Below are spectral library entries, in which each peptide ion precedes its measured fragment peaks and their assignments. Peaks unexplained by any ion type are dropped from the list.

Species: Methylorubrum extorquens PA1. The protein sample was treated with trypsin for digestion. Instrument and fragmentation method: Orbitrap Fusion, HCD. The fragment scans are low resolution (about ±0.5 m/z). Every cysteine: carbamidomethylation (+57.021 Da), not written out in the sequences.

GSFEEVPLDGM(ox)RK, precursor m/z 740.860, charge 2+
(832.45 1000) (y7)
(731.88 649) (precursor-H2O²⁺)
(550.15 397) (b5)
(120.20 320) (imm. F)
(507.22 307) (y4)
(833.61 273) (y7+i)
(466.19 219) (y8²⁺)
(416.76 203) (y7²⁺)
(1060.56 202) (y9)
(595.59 202) (y10²⁺)
(622.35 177) (y5)
(931.66 165) (y8)
Confidence in the match: confident

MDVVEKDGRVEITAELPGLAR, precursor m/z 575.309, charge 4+
(513.31 1000) (y5)
(257.21 797) (y5²⁺)
(837.24 503) (b15²⁺)
(416.28 256) (y4)
(514.32 244) (y5+i)
(737.15 138) (b13²⁺)
(246.99 133) (b2)
(346.07 122) (b3)
(763.52 92) (b14-H2O²⁺)
(626.47 81) (y6)
(828.40 81) (b15-NH3²⁺ or b15-H2O²⁺)
(686.54 77) (b12²⁺)
(175.12 70) (y1)
Confidence in the match: confident